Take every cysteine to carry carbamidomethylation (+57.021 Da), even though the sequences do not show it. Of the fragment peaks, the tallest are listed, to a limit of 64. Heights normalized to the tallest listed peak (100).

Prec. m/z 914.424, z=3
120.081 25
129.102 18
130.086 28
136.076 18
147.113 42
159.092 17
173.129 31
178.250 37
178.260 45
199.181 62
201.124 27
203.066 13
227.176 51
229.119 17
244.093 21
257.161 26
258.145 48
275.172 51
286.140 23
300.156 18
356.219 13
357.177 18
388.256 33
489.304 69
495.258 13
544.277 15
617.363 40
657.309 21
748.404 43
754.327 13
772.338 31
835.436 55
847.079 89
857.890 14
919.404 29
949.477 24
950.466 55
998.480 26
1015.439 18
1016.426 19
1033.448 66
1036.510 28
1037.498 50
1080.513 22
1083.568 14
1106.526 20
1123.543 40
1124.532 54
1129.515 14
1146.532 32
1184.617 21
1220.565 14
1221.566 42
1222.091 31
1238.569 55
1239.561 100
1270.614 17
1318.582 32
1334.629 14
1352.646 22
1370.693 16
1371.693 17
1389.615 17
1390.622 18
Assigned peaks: y11 iso1 = 1239.561; y4 = 489.304; b9 = 1033.448; a2 = 199.181; y7 = 835.436; y11 = 1238.569; b2 = 227.176; y2 = 275.172; y2-NH3 = 258.145; y6 = 748.404; y11-H2O iso1 = 1221.566; y1 = 147.113; y10 = 1123.543; y5 = 617.363; y3 = 388.256; b12 = 1318.582; b10 = 1146.532; b7 = 772.338; b8 = 919.404; y9 = 1036.510; y1-NH3 = 130.086; internal LD-CO = 201.124; y2-H2O = 257.161; imm(F) = 120.081; y8 = 949.477; internal LGD = 286.140; internal GDA = 244.093; b6 = 657.309; y10-NH3 = 1106.526; b9-NH3 = 1016.426; internal DAL = 300.156; internal LGDA = 357.177; b9-H2O = 1015.439; b13 iso1 = 1390.622; y1-H2O = 129.102; b13 = 1389.615; internal LD = 229.119; b10-NH3 = 1129.515; y11-H2O = 1220.565; y12-NH3 = 1334.629; b3 = 356.219; b7-H2O = 754.327; internal DS = 203.066
Rank 1: LLEDGEDFNLGDALDSSNSMQTIQK picked at isotope +1 (low); LLEDGEDFNLGDALDSSN[Deamidated]SMQTIQK (very low)
The extra dalton could be deamidation or an isotope peak.
From protein: Keratin, type I cytoskeletal 18 (KRT18, P05783); Taxon: Homo sapiens; Neutral mass: 2740.250 Da (M+1 peak)

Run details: Derived from Homo sapiens. The sample: material: cell lysate affinity pull-down; extract: anti-HA pull-down. Proteolytic enzyme: trypsin. Setup: Orbitrap Fusion Lumos, HCD.